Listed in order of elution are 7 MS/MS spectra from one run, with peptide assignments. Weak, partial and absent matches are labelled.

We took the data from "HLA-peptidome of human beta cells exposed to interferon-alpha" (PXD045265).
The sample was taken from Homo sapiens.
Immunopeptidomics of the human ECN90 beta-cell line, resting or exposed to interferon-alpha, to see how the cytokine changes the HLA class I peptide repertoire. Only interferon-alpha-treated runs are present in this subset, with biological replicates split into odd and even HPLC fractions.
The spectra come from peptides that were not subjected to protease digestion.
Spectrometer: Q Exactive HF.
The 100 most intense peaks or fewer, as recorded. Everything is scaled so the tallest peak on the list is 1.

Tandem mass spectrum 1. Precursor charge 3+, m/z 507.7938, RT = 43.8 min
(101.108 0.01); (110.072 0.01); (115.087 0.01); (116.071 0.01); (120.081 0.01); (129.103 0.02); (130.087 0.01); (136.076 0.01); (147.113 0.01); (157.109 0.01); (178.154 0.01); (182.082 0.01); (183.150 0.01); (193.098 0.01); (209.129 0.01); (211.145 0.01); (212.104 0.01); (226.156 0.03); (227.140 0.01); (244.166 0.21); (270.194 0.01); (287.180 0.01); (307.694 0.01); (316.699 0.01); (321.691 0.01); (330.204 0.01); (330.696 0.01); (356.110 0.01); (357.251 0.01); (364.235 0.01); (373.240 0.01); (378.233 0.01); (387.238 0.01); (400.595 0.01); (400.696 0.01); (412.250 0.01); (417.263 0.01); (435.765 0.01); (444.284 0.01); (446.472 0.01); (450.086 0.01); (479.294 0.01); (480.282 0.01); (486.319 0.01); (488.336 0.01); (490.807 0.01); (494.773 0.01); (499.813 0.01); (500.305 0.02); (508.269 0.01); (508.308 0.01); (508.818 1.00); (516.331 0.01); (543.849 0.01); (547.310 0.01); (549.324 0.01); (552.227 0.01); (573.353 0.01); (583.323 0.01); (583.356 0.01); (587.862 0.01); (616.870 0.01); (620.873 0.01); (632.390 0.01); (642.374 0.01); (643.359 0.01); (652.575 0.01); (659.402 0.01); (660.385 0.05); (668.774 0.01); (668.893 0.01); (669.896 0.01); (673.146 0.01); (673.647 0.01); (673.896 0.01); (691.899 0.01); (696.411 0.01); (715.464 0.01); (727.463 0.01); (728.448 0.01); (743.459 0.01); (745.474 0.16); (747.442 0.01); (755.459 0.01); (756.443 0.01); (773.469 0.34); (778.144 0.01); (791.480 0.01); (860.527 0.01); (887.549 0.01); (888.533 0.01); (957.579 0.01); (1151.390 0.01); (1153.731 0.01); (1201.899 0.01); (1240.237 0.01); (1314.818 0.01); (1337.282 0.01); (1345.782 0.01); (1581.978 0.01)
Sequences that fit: unknown

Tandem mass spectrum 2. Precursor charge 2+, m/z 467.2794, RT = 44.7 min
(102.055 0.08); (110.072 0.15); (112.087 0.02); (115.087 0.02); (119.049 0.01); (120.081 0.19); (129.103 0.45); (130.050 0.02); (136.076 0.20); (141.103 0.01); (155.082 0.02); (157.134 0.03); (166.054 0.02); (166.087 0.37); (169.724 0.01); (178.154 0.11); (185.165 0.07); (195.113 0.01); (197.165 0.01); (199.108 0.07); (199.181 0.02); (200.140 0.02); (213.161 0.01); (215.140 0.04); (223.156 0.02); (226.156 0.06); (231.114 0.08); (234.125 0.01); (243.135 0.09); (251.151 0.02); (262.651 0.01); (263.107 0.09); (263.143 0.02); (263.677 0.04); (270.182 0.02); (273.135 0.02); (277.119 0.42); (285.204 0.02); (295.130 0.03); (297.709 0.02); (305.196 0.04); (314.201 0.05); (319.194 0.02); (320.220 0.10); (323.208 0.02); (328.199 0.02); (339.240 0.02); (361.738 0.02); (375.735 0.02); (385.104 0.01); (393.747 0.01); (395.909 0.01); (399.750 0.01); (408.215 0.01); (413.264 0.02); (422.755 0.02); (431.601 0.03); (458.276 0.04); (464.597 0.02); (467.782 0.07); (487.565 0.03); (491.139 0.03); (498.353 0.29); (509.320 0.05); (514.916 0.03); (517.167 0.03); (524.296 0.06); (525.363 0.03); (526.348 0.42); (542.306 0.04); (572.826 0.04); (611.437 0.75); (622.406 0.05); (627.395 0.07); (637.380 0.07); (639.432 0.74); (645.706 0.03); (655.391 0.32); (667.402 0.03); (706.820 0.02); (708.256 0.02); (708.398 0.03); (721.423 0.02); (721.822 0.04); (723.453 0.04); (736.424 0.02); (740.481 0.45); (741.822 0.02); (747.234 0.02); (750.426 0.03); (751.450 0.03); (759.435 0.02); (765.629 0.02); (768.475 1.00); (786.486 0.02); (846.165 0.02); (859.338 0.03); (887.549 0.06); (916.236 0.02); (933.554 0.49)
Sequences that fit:
* KRGAILEF [very likely, 85%]
* other [long shot, 15%]
Modifications: none | Precursor mass error: -0.1 ppm
Fragment matches:
102.055 → Imm-E
112.087 → Imm-R-NH3
120.081 → Imm-F
166.087 → y1
263.677 → b5++
277.119 → y2-H2O
285.204 → b2
295.130 → y2
320.220 → b6++
375.735 → b7-H2O++
408.215 → y3
413.264 → b4
458.276 → p-H2O++
498.353 → a5
509.320 → b5-NH3
526.348 → b5
611.437 → a6
622.406 → b6-NH3
639.432 → b6
740.481 → a7
751.450 → b7-NH3
768.475 → b7
933.554 → p

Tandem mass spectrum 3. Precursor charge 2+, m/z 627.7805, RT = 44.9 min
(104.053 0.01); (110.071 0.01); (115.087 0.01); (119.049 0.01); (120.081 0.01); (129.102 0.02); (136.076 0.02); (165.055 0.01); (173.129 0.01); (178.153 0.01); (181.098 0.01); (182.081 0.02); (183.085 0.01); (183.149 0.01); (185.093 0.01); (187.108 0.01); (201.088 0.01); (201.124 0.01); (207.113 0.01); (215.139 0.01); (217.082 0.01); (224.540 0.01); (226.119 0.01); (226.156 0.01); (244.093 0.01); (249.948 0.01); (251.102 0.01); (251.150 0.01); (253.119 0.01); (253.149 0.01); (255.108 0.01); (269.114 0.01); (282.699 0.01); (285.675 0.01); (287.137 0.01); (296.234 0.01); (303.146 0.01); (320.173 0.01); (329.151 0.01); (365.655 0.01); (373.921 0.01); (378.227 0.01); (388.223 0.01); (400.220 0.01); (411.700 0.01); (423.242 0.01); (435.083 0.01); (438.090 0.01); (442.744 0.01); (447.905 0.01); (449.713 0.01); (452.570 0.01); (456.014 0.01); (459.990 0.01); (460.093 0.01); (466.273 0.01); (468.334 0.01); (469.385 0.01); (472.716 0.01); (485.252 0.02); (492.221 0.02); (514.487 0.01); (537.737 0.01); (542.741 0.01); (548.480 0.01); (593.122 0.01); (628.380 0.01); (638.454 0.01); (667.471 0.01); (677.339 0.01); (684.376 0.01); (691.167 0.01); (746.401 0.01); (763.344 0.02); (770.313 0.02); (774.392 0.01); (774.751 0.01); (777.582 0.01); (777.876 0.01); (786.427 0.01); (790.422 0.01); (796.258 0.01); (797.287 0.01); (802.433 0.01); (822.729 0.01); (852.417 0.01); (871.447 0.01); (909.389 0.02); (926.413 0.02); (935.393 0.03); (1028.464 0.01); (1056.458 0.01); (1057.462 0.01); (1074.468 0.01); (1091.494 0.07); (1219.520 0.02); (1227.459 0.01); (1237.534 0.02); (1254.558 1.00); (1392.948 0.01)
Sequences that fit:
* YRGDYDRFY [near certain, 98%]
Modifications: none | Precursor mass error: -0.1 ppm
Fragment matches:
120.081 → Imm-F
136.076 → Imm-Y
182.081 → y1
183.085 → y1 13C
303.146 → b2-NH3
320.173 → b2
329.151 → y2
485.252 → y3
492.221 → b4
537.737 → y8-NH3++
763.344 → y5
770.313 → b6
909.389 → b7-NH3
926.413 → b7
935.393 → y7
1056.458 → b8-NH3
1057.462 → b8-NH3 13C
1074.468 → y8-NH3
1091.494 → y8
1254.558 → p

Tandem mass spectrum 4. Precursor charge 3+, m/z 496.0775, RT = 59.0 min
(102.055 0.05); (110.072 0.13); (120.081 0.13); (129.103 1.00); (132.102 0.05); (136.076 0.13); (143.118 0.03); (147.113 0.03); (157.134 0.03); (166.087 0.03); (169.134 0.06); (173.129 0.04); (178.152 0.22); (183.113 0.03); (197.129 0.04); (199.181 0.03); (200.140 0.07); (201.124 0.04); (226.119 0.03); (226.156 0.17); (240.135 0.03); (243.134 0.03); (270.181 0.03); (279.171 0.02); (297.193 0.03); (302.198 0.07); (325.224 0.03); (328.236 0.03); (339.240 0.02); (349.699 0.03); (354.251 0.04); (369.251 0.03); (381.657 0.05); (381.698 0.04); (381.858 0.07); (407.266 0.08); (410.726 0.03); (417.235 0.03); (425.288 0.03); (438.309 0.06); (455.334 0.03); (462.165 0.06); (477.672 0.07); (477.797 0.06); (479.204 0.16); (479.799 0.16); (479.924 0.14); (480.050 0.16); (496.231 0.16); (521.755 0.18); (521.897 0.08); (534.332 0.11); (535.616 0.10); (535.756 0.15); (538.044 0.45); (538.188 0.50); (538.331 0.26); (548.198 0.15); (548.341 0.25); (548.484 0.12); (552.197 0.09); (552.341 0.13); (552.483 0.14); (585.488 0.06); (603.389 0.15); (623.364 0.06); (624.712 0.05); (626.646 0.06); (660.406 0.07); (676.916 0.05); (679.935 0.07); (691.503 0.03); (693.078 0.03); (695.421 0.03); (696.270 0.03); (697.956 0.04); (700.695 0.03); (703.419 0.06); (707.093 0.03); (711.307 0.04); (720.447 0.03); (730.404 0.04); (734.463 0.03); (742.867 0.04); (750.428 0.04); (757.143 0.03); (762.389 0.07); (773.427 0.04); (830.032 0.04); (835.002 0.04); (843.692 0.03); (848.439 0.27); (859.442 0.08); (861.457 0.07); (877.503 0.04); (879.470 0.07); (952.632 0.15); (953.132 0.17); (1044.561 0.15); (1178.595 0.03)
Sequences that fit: none found

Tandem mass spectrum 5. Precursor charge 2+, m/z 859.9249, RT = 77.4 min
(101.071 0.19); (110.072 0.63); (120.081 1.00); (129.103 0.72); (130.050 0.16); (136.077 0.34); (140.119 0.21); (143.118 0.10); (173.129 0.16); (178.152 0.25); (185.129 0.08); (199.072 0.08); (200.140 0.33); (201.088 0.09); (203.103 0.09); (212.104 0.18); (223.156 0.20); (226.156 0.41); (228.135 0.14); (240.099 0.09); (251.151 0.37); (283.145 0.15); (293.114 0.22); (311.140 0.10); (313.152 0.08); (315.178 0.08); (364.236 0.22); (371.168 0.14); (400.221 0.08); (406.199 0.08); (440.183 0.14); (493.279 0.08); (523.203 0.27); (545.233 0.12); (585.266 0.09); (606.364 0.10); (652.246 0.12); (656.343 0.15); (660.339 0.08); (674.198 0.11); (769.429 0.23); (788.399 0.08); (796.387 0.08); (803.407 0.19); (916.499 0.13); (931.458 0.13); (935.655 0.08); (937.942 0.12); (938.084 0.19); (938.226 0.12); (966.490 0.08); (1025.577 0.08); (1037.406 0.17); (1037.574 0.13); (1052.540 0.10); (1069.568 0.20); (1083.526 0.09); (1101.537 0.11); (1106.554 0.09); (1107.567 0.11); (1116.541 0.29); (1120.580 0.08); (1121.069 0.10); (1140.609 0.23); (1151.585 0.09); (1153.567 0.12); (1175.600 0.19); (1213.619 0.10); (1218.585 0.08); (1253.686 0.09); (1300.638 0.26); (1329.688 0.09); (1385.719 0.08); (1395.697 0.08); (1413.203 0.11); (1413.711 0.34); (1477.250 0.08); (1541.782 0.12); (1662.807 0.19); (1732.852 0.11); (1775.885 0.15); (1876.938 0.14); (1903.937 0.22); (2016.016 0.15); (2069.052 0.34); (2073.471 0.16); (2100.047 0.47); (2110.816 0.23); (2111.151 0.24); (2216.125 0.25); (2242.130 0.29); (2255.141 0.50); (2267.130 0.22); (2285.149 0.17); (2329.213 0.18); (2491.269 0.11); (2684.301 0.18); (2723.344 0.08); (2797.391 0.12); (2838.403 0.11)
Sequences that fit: no confident match

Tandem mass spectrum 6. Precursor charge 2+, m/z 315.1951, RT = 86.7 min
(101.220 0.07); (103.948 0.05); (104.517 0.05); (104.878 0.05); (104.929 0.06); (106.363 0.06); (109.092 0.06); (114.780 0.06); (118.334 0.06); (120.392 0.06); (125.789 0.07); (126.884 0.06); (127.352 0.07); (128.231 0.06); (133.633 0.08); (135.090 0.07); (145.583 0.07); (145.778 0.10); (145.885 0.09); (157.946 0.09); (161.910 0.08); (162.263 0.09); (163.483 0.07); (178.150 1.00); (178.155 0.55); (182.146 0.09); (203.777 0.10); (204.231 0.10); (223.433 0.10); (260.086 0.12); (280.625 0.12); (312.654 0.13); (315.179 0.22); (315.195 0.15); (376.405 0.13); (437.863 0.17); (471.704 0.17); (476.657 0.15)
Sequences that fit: not identified

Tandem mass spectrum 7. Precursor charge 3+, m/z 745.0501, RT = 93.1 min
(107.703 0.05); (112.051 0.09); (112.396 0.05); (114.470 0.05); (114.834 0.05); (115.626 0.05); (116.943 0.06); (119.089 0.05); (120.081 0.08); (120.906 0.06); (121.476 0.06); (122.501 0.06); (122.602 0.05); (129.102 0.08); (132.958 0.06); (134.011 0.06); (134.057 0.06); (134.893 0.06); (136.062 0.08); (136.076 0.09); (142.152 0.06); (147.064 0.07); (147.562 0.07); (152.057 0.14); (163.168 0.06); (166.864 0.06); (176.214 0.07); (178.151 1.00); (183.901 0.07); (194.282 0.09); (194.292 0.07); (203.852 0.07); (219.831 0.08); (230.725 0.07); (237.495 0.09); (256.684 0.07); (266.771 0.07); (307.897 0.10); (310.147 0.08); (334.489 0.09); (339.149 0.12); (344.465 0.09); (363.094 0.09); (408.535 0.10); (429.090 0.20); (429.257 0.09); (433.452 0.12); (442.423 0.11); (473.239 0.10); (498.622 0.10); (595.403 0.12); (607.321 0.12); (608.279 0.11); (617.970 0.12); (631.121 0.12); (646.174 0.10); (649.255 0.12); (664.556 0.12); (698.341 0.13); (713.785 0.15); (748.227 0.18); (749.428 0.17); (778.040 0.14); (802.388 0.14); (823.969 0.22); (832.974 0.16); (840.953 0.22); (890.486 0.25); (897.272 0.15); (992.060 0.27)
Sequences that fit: unassigned